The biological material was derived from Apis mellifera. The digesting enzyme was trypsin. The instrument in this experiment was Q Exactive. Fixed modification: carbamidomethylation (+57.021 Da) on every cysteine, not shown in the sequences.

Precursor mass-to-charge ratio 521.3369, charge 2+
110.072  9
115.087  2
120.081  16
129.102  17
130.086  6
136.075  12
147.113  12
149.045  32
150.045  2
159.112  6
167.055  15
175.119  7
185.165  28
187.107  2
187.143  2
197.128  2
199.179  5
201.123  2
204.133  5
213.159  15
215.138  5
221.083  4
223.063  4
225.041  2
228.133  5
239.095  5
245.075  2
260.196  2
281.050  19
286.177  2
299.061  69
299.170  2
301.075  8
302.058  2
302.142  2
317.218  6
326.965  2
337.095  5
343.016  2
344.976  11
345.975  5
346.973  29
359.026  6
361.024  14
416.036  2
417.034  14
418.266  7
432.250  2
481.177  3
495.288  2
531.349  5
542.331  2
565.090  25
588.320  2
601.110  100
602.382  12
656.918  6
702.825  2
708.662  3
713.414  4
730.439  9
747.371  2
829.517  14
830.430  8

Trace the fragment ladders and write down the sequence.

With m/z 521.3369 and charge 2+, the precursor has a neutral mass of 1040.659 Da.

y ladder, read from the C-terminal end, beginning with water plus a proton (19.018):
y1 147.113: +128.095 = K
y2 204.133: +57.020 = G
y3 317.218: +113.085 = L/I
y4 418.266: +101.048 = T
y5 531.349: +113.083 = L/I
y6 602.382: +71.033 = A
y7 730.439: +128.057 = Q
y8 829.517: +99.078 = V
From the last y ion up to MH+: 212.15 = possibly L/I + V

Result: (212.15 Da)VQALTLGK, incomplete where a mass is shown. Mass does not tell L from I, so L stands for either.

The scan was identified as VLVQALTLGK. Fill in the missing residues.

VL accounts for the 212.15 gap (calc. 212.152).
Its calculated mass is 1040.659 Da, and the precursor gives 1040.659.

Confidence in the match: 99%
Fragment assignments: 129.102 -> y(1)-H2O+, 130.086 -> y(1)-NH3+, 147.113 -> y(1)+, 185.165 -> a(2)+, 187.107 -> y(2)-NH3+, 204.133 -> y(2)+, 213.159 -> b(2)+, 317.218 -> y(3)+, 418.266 -> y(4)+, 531.349 -> y(5)+, 602.382 -> y(6)+, 713.414 -> y(7)-NH3+, 730.439 -> y(7)+, 829.517 -> y(8)+